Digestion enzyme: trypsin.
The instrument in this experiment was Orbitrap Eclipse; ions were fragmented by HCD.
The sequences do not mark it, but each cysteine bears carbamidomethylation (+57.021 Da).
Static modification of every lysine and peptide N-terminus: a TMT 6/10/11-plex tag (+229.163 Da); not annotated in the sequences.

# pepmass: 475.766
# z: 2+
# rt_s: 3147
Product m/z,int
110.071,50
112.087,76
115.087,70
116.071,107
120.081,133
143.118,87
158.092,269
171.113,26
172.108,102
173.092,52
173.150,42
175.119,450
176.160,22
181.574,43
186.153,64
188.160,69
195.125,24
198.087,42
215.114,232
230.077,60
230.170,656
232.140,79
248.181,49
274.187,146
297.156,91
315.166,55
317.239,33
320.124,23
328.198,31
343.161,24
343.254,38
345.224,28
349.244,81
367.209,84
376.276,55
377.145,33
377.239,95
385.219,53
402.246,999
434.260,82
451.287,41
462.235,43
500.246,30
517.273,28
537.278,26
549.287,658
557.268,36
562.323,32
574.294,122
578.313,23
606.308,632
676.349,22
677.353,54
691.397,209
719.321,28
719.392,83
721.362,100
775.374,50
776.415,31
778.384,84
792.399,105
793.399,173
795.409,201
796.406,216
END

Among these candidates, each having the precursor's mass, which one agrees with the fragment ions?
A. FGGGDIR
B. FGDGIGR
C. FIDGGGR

Pick B, FGDGIGR.

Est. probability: 99%
Interpreted peaks: imm(R-17) 112.087 | imm(F) 120.081 | GI-28 internal 143.118 | y(1)-17 158.092 | GI internal 171.113 | y(1) 175.119 | y(2)-17 215.114 | GDG internal 230.077 | intact tag 230.170 | y(2) 232.140 | y(3)-17 328.198 | GDGI internal 343.161 | y(3) 345.224 | a(1) 349.244 | b(1) 377.239 | y(4)-17 385.219 | y(4) 402.246 | b(2) 434.260 | y(5)-17 500.246 | y(5) 517.273 | b(3) 549.287 | y(6)-17 557.268 | y(6) 574.294 | a(4) 578.313 | b(4) 606.308 | a(5) 691.397 | b(5) 719.392 | b(6) 776.415